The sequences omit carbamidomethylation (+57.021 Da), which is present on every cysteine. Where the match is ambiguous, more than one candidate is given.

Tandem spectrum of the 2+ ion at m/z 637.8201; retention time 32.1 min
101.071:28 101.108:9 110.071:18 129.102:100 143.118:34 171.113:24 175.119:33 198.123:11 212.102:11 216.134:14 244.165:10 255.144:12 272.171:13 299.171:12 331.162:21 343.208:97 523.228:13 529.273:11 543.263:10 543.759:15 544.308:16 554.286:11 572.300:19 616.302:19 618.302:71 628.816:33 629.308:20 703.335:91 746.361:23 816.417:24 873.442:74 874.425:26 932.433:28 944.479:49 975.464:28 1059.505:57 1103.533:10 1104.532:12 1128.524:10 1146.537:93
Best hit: KSDAGISSADAPR
Confidence in the match: almost certain
PTMs: none | Elemental formula: C51H87N17O21 | Intensity explained: 69% | Backbone bonds with an ion: 11 of 12 | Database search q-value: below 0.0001 | Protein match: Leucine-rich repeat and immunoglobulin-like domain-containing nogo receptor-interacting protein 1 (Lingo1, Q9D1T0) | Residues: 595-607 | Residues the ladder does not order: A9-D10
Annotation: 175.119 (y1+), 272.171 (y2+), 343.208 (y3+), 529.273 (y5+), 616.302 (y6+), 703.335 (y7+), 816.417 (y8+), 873.442 (y9+), 944.479 (y10+), 1059.505 (y11+), 1146.537 (y12+), 216.134 (b2+), 331.162 (b3+), 572.300 (b6+), 746.361 (b8+), 932.433 (b10+), 255.144 (y2-NH3+), 1128.524 (y12-H2O+), 198.123 (b2-H2O+), 101.108 (a1+), 544.308 (a6+), 628.816 (prec-H2O++), 629.308 (prec-NH3++), 143.118 (int GI-CO), 171.113 (int GI)

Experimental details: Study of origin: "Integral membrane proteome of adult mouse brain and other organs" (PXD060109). The sample is from Mus musculus. Experimental condition: genotype: wild type; material: forebrain; extract: integral membrane fraction (carbonate-extracted); time: adult. The digesting enzyme was trypsin.